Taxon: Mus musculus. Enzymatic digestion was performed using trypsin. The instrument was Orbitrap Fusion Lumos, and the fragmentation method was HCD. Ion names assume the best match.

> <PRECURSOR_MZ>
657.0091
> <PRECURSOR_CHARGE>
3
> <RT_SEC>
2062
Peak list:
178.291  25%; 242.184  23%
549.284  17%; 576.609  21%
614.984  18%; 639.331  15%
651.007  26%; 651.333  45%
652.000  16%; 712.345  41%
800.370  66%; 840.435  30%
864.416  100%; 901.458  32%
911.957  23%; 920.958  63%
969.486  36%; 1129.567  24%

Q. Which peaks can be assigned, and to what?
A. 549.284 is y5; 712.345 is y6 +Y; 840.435 is y7 +K; 969.486 is y8 +E; 800.370 is y14^2+; 864.416 is y15^2+ +K; 576.609 is y15^3+; 920.958 is y16^2+ +L; 242.184 is b2 +KL; 901.458 is b8; 1129.567 is b10 +VE; 911.957 is b16^2+; 651.007 is p-H2O^3+; 651.333 is p-NH3^3+

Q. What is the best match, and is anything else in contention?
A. KLKGTEDEVEKYSESVK - confident, 99%